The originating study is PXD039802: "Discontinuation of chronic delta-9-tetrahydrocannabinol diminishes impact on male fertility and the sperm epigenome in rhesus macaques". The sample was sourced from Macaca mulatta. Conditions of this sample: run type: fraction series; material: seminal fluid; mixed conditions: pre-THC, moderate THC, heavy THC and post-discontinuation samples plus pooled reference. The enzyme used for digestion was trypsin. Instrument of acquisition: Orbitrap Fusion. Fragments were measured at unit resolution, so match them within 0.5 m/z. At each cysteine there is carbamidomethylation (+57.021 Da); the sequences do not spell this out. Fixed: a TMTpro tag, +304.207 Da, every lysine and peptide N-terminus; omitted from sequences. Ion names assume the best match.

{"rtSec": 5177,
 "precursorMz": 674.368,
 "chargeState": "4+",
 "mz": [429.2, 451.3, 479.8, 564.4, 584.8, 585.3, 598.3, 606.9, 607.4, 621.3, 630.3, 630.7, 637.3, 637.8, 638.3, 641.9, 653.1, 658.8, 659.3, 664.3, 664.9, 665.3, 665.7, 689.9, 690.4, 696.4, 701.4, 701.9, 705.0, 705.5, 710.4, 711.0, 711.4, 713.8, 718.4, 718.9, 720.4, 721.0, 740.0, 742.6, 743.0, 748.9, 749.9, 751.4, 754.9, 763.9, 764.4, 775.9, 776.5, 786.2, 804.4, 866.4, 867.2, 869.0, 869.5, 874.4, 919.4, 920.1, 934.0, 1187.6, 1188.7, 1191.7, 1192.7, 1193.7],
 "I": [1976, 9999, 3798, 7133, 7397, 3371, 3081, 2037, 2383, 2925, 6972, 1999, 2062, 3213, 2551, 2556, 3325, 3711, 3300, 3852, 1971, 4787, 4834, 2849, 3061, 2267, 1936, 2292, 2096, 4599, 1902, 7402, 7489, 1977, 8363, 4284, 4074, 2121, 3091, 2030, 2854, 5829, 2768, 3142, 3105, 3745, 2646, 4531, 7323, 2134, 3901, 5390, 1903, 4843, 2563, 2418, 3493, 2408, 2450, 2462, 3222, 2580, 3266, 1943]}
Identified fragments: y1 +K (451.3); y2 +I (564.4); y3 +H (701.4); y9++ (690.4); y10++ +G (718.4); y11++ +D (775.9); y12++ +W (869.0); y13++ +T (919.4); b3 +MGN (607.4); b4 +L (720.4); b5++ +H (429.2); b8++ +TWD (630.3); b9++ +G (658.8); b11++ +PL (763.9); b17+++ (748.9); b6++ or y10+++ (479.8)
Putative IDs: {"MGNLHTWDGPLPPSWHIK": "very strong, 99%"}
PTMs: only the fixed ones
Matched intensity: 33%
Neutral mass: 2693.443 Da
Residues whose order the peaks leave open: M1-N3, P10-L11, P12-W15